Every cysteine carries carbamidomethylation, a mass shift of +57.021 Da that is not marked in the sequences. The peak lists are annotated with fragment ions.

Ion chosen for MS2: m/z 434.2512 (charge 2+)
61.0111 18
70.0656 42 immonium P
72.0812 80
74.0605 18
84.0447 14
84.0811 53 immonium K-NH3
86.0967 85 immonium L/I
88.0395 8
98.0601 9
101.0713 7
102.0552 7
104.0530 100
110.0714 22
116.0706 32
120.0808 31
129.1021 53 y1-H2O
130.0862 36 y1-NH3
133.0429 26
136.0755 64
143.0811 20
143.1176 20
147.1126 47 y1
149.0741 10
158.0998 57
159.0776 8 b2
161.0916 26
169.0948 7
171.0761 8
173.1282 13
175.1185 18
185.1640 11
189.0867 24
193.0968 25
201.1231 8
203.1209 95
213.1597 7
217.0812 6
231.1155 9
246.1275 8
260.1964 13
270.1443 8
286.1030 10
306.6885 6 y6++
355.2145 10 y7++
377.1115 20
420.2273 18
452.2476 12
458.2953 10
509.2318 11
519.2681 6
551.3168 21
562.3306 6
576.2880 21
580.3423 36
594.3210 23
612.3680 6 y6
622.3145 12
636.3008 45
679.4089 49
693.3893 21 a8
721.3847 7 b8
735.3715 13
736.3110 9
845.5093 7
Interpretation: SAPPALPSK
Confidence: strong, 90%
PTMs: none; Elemental formula: C39H66N10O12; Calculated mass: 866.4862 Da; Error: +1.9 ppm; Bonds covered: 3 of 8; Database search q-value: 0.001; Organism: Mytilus edulis; Precursor neutral mass: 866.488 Da; Order not shown by the fragments: S1-A2, P4-S8

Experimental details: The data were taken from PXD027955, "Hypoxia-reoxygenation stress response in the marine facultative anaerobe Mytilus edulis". The biological source of the sample is Mytilus edulis. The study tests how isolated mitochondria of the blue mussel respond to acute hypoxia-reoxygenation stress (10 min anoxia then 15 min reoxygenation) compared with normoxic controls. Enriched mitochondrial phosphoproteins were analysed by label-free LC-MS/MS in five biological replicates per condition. Sample details: material: digestive gland mitochondria; extract: phosphoprotein enrichment; treatment: hypoxia-reoxygenation (10 min anoxia, 15 min reoxygenation). For digestion, trypsin was used. Spectra were acquired on Q Exactive.